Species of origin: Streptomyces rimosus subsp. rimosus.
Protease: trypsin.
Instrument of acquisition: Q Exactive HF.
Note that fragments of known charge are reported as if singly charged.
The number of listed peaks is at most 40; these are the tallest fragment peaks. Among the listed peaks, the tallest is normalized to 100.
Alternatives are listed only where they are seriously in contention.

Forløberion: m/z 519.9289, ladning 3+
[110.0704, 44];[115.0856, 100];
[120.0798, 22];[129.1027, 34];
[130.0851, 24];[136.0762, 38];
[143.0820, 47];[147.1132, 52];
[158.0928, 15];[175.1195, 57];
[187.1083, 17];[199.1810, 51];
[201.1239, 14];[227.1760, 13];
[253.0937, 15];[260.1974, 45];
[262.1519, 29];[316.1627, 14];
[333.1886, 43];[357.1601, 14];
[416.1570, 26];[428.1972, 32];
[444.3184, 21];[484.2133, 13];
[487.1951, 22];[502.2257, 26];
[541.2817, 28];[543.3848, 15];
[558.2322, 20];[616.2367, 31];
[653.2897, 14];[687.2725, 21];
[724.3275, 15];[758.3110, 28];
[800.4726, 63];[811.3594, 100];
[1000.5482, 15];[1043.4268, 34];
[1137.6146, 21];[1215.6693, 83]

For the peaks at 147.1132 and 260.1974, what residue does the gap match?
Observed difference: 113.0842. Matching residue: leucine or isoleucine (L/I). Residue mass: 113.0841.

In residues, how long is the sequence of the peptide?
14 residues.

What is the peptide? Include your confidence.
AAYDHAEPC[+57.0215]VAIIK (prob. 99%)

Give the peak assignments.
110.0704: immonium H
115.0856: a2
129.1027: y1-H2O
130.0851: y1-NH3
136.0762: immonium Y
143.0820: b2
147.1132: y1
199.1810: int. II-CO
227.1760: int. II
253.0937: int. DH
260.1974: y2
357.1601: int. PC[+57.0215]V
416.1570: int. YDH
428.1972: int. PC[+57.0215]VA
444.3184: y4
487.1951: int. AYDH
541.2817: int. PC[+57.0215]VAI
543.3848: y5
558.2322: b5
758.3110: b7
800.4726: y7
1000.5482: y9
1137.6146: y10

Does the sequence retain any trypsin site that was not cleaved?
It has none.